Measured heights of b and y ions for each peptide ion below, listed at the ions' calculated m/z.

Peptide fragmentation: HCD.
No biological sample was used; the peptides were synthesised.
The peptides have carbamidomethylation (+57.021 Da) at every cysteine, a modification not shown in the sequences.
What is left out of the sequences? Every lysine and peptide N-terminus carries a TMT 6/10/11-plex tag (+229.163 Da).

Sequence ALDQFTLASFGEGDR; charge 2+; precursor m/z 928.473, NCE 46
<pre>
175.119;83 y1
290.146;4 y2
301.207;83 b1
347.167;31 y3
414.291;25 b2
529.318;100 b3
533.231;10 y5
657.377;44 b4
680.300;6 y6
767.332;5 y7
804.445;17 b5
838.369;5 y8
905.493;11 b6
951.453;4 y9
1018.577;3 b7
1052.501;3 y10
1089.614;1 b8
1199.569;1 y11
1327.628;4 y12
</pre>

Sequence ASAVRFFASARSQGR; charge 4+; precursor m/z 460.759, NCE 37
<pre>
175.119;6 y1
357.727;1 b5^2
388.239;1 b2
416.723;1 y8^2
447.231;2 y4
459.276;3 b3
461.253;100 y12^3
490.257;2 y9^2
540.314;1 b8^2
563.791;3 y10^2
583.830;1 b9^2
</pre>

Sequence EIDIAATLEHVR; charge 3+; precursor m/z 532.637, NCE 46
<pre>
175.119;18 y1
206.127;2 y3^2
274.187;7 y2
359.213;18 b1
411.246;13 y3
472.297;11 b2
540.289;12 y4
587.324;100 b3
653.373;8 y5
700.408;20 b4
754.421;6 y6
771.445;10 b5
825.458;5 y7
842.482;2 b6
896.495;2 y8
</pre>

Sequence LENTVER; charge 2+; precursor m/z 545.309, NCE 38
<pre>
175.119;100 y1
304.162;5 y2
343.254;9 b1
472.297;11 b2
504.278;6 y4
586.340;19 b3
618.321;13 y5
687.387;43 b4
747.363;15 y6
786.456;18 b5
915.498;23 b6
</pre>

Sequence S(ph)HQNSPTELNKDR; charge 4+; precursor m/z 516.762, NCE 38
<pre>
175.119;35 y1
267.617;6 b2^2
331.647;13 b3^2
381.227;4 y4^2
388.668;11 b4^2
397.169;5 b1
401.229;7 y8^3
432.184;5 b5^2
437.769;22 y5^2
502.290;15 y6^2
534.227;3 b2
552.814;30 y7^2
601.341;100 y8^2
644.857;31 y9^2
662.286;2 b3
701.878;30 y10^2
874.531;2 y5
1201.674;2 y8
</pre>

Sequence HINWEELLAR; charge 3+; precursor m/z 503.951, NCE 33
<pre>
175.119;25 y1
180.124;1 y3^2
184.118;5 b1^2
236.666;2 y4^2
240.660;6 b2^2
246.156;23 y2
297.682;84 b3^2
359.240;39 y3
367.229;100 b1
390.721;23 b4^2
455.243;16 b5^2
458.748;1 y7^2
472.324;53 y4
480.313;42 b2
519.764;12 b6^2
594.356;76 b3
601.367;98 y5
730.409;54 y6
780.435;13 b4
909.478;3 b5
916.489;21 y7
1030.532;4 y8
1038.521;3 b6
</pre>

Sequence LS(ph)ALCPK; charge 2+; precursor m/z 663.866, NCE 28
<pre>
343.254;40 b1
376.276;17 y1
473.328;100 y2
510.253;22 b2
581.290;11 b3
633.359;51 y3
694.374;24 b4
746.443;27 y4
817.480;46 y5
854.404;16 b5
984.479;7 y6
</pre>

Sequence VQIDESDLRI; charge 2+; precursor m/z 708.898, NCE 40
<pre>
132.102;2 y1
288.203;90 y2
329.239;33 b1
401.287;100 y3
457.297;38 b2
516.314;3 y4
570.381;14 b3
603.346;6 y5
643.351;3 b9^2
685.408;33 b4
732.389;15 y6
814.451;9 b5
847.416;4 y7
901.483;4 b6
960.500;3 y8
1016.510;40 b7
1088.558;3 y9
1129.594;3 b8
</pre>